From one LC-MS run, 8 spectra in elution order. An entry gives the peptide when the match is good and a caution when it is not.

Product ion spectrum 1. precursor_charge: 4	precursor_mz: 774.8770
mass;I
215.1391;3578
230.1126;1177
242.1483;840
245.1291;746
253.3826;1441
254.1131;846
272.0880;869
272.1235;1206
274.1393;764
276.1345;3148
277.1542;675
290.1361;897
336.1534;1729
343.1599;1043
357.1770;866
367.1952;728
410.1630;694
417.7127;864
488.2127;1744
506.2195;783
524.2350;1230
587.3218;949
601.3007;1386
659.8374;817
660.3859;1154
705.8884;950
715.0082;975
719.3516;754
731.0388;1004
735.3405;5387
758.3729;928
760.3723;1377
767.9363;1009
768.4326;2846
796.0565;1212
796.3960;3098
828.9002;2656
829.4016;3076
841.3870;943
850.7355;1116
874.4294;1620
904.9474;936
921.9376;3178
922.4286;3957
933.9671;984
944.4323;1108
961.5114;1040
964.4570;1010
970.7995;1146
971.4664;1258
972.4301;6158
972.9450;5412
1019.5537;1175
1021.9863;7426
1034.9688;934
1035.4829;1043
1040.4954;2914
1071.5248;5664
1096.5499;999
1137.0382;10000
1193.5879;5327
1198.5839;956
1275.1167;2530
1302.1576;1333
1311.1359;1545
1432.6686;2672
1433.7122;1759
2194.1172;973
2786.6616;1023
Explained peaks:
* 272.1235 = internal-STT-H2O
* 274.1393 = b3
* 290.1361 = internal-STT
* 336.1534 = internal-TAY
* 357.1770 = b4-H2O
* 758.3729 = y19+++
* 760.3723 = y12++
* 796.0565 = y20+++
* 796.3960 = y20+++ iso1
* 828.9002 = y13++
* 829.4016 = y13++ iso1
* 921.9376 = y15++
* 1021.9863 = y17++
* 1071.5248 = y18++
* 1137.0382 = y19++
* 1193.5879 = y20++
* 1198.5839 = y9
* 1275.1167 = y21++
Best match: SVSTTAYIMVVTGEHSPHKEQSEQFFR picked at isotope +1
Match probability: 90%
Explained intensity: 40% | Bond coverage: 10 of 26

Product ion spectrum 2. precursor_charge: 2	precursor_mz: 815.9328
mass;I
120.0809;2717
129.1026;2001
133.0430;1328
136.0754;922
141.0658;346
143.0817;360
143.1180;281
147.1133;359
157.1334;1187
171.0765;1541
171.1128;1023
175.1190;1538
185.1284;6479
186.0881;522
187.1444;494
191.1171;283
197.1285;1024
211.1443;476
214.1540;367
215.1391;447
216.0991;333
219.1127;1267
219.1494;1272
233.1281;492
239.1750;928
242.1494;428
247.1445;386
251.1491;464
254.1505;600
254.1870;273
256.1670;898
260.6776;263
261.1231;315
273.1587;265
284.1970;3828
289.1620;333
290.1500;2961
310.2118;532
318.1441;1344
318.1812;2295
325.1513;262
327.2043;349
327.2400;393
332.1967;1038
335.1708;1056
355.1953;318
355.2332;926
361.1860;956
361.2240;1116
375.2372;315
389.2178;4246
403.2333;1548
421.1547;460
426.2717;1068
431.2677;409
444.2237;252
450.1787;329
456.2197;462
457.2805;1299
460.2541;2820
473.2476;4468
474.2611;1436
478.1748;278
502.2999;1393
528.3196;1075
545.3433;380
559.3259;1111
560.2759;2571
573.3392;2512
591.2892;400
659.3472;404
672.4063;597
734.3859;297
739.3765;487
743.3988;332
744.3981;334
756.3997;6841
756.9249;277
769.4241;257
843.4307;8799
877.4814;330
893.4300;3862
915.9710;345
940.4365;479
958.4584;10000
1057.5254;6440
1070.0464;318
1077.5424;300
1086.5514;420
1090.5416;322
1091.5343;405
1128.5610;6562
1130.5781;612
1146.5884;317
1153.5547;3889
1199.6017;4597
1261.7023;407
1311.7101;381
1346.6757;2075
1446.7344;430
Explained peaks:
* 120.0809 = imm(F)
* 143.0817 = internal-AA
* 143.1180 = internal-AV-CO
* 157.1334 = a2
* 171.1128 = internal-AV
* 175.1190 = y1
* 185.1284 = b2
* 191.1171 = internal-FA-CO
* 197.1285 = internal-PV
* 219.1127 = internal-FA
* 219.1494 = internal-VF-CO
* 242.1494 = internal-AAV
* 247.1445 = internal-VF
* 284.1970 = b3
* 289.1620 = y2
* 290.1500 = internal-FAA
* 318.1812 = internal-AVF
* 389.2178 = internal-AVFA
* 431.2677 = b4
* 456.2197 = y4-NH3
* 473.2476 = y4
* 502.2999 = b5
* 545.3433 = a6
* 560.2759 = y5
* 573.3392 = b6
* 659.3472 = y6
* 672.4063 = b7
* 739.3765 = y7-NH3
* 756.3997 = y7
* 769.4241 = b8-H2O
* 843.4307 = y8
* 958.4584 = y9
* 1057.5254 = y10
* 1128.5610 = y11
* 1199.6017 = y12
* 1346.6757 = y13
Best match: LAVFAAVDSPVSPSNR picked at isotope +1
Match probability: 99%
Explained intensity: 65% | Bond coverage: 13 of 15

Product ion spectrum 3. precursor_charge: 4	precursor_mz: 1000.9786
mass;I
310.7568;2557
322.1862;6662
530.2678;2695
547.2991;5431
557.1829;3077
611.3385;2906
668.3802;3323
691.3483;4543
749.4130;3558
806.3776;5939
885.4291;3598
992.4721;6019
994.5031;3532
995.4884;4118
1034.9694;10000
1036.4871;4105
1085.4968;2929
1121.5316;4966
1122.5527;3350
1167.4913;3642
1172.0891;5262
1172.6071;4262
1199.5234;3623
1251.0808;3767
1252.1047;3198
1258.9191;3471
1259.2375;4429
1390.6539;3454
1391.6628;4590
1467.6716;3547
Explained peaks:
* 322.1862 = y2
* 530.2678 = y5-NH3
* 547.2991 = y5
* 611.3385 = b10++
* 691.3483 = y7
* 749.4130 = b12++
* 806.3776 = y8
* 992.4721 = y10
* 1121.5316 = y11
* 1251.0808 = b22++
Best match: RLLTMLNLHEIYTGTDDVNGDEYNVESVDGSPGAFR picked at isotope +3
Match probability: 70%
Not ruled out: RLLTMLNLHEIYTGTDDVN(deam)GDEYNVESVDGSPGAFR picked at isotope +2 [15%]; RLLTMLNLHEIYTGTDDVNGDEYN(deam)VESVDGSPGAFR picked at isotope +2 [5%]
Either deamidation, or the instrument picked a heavier isotope.

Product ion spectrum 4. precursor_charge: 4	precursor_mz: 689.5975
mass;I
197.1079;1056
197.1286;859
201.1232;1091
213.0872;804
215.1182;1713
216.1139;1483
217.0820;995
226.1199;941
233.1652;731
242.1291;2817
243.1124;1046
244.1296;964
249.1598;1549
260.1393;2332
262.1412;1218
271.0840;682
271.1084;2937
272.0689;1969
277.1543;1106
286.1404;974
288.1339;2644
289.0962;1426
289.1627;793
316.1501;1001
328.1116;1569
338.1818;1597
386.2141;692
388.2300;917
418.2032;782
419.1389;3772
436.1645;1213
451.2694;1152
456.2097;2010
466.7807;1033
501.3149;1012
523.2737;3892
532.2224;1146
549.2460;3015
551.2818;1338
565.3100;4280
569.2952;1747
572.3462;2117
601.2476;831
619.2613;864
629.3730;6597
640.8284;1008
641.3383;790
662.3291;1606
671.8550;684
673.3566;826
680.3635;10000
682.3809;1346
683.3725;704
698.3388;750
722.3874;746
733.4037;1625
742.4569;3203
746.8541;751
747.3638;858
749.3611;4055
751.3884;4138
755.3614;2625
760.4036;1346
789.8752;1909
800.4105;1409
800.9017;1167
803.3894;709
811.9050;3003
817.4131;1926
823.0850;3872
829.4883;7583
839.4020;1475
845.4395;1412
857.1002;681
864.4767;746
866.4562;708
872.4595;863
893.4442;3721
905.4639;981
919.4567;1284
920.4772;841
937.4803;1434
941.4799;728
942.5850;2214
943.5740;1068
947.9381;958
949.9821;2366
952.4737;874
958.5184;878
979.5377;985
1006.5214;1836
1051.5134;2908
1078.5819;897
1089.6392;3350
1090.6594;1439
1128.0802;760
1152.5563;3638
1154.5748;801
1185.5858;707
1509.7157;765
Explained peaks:
* 260.1393 = a2
* 288.1339 = b2
* 328.1116 = internal-PDD
* 338.1818 = y2
* 451.2694 = y3
* 456.2097 = internal-PDDK
* 565.3100 = y4
* 569.2952 = internal-PDDKL
* 601.2476 = internal-NWWN
* 640.8284 = y9++
* 682.3809 = internal-PDDKLL
* 698.3388 = y10++
* 746.8541 = y11-NH3++
* 751.3884 = y5
* 755.3614 = y11++
* 803.3894 = y12-NH3++
* 811.9050 = y12++
* 823.0850 = y19+++
* 839.4020 = b7-NH3
* 893.4442 = y13++
* 937.4803 = y6
* 941.4799 = y14-NH3++
* 949.9821 = y14++
* 952.4737 = b8-NH3
* 1006.5214 = y15++
* 1051.5134 = y7
* 1128.0802 = y17++
* 1152.5563 = y8
* 1185.5858 = y18++
* 1509.7157 = y11
Best match: WTPDDKLLYINDKTNWWNLYR picked at isotope +1
Match probability: 99%
Explained intensity: 33% | Bond coverage: 17 of 20

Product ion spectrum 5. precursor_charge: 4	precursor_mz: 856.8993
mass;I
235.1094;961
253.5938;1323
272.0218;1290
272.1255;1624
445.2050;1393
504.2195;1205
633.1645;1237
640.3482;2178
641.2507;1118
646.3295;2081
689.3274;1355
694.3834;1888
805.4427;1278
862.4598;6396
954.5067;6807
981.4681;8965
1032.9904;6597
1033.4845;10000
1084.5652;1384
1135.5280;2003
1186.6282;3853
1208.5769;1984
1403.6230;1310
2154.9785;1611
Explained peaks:
* 235.1094 = b2
* 272.1255 = internal-VGD
* 640.3482 = y5
* 981.4681 = y8
* 1032.9904 = y16++
* 1033.4845 = y16++ iso1
* 1208.5769 = y19++
Best match: FSVGDIVEC(cam)FGFPWQHYC(cam)VLPEDHQSLR picked at isotope +2
Match probability: 55%
Not ruled out: none of these [45%]

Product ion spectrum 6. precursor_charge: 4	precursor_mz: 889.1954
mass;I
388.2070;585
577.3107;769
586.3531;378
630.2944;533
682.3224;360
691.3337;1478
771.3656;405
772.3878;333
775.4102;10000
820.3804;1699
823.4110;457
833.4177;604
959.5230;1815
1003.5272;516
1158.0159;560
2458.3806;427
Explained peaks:
* 388.2070 = y7++
* 577.3107 = y5
* 771.3656 = b8-H2O
* 775.4102 = y7
* 959.5230 = y9
Best match: TTIEAMAAVFGGTQSLHTNSFDEALALPTPFSAR picked at isotope +2
Match probability: 55%
Not ruled out: none of these [45%]

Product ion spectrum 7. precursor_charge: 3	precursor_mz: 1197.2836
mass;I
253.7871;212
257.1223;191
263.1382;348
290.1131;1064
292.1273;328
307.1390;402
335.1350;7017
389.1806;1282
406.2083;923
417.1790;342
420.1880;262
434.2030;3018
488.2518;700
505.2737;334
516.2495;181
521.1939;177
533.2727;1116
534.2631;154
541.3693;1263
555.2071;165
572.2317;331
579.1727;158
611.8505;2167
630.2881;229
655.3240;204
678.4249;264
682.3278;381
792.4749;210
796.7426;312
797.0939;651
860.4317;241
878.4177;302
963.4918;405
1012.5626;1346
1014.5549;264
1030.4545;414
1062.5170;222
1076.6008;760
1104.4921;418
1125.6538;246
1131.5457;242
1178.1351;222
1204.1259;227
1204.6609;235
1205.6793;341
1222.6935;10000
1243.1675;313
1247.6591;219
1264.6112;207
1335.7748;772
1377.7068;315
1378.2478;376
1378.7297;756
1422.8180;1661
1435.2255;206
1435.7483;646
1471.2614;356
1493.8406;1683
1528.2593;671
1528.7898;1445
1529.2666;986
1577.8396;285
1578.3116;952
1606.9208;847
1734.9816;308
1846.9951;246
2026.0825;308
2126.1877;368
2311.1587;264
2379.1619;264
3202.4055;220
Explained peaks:
* 263.1382 = internal-YV
* 307.1390 = a3
* 335.1350 = b3
* 406.2083 = a4
* 417.1790 = b4-NH3
* 434.2030 = b4
* 505.2737 = a5
* 516.2495 = b5-NH3
* 533.2727 = b5
* 541.3693 = y5
* 611.8505 = y11++
* 630.2881 = b6-H2O
* 678.4249 = y6
* 682.3278 = internal-PLGYNH
* 792.4749 = y7
* 1012.5626 = y9
* 1104.4921 = b11
* 1125.6538 = y10
* 1205.6793 = y11-NH3
* 1222.6935 = y11
* 1243.1675 = y22++
* 1335.7748 = y12
* 1378.2478 = y25++
* 1422.8180 = y13
* 1435.7483 = y26++
* 1471.2614 = y27++
* 1493.8406 = y14
* 1528.7898 = y28++
* 1578.3116 = y29++
* 1606.9208 = y15
* 1734.9816 = y16
* 1846.9951 = y17-NH3
* 2126.1877 = y19
Best match: GNYVVDADGNVMLDVYQ(deam)QIASIPLGYNHPALLK picked at isotope +1
Match probability: 70%
Not ruled out: GNYVVDADGNVMLDVYQQ(deam)IASIPLGYNHPALLK picked at isotope +1 [15%]; none of these [15%]

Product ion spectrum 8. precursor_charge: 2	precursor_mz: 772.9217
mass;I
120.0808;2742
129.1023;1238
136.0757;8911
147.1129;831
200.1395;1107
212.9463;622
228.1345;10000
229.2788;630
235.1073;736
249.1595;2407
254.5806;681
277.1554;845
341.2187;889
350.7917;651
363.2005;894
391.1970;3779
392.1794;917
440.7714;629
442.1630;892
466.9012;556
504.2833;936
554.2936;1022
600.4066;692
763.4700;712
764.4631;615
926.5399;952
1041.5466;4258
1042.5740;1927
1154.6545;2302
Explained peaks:
* 129.1023 = y1-H2O
* 136.0757 = imm(Y)
* 147.1129 = y1
* 200.1395 = a2
* 228.1345 = b2
* 249.1595 = internal-LY-CO
* 277.1554 = internal-LY
* 341.2187 = internal-LNL
* 363.2005 = a3
* 391.1970 = b3
* 392.1794 = internal-YLD
* 442.1630 = internal-DYY
* 504.2833 = b4
* 600.4066 = y5
* 763.4700 = y6
* 926.5399 = y7
* 1041.5466 = y8
* 1154.6545 = y9
Best match: (carb)-ALYLDYYLNLLK
Match probability: 85%
Not ruled out: none of these [15%]
Mass error: +0.1 ppm | Explained intensity: 80% | Bond coverage: 7 of 11

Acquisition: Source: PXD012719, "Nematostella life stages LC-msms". Taxon: Nematostella vectensis. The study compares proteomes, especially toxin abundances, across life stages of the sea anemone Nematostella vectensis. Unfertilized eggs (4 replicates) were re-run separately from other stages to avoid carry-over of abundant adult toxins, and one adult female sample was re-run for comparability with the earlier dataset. Protease for the digest: trypsin. Tandem mass spectra were obtained on Q Exactive by means of HCD fragmentation.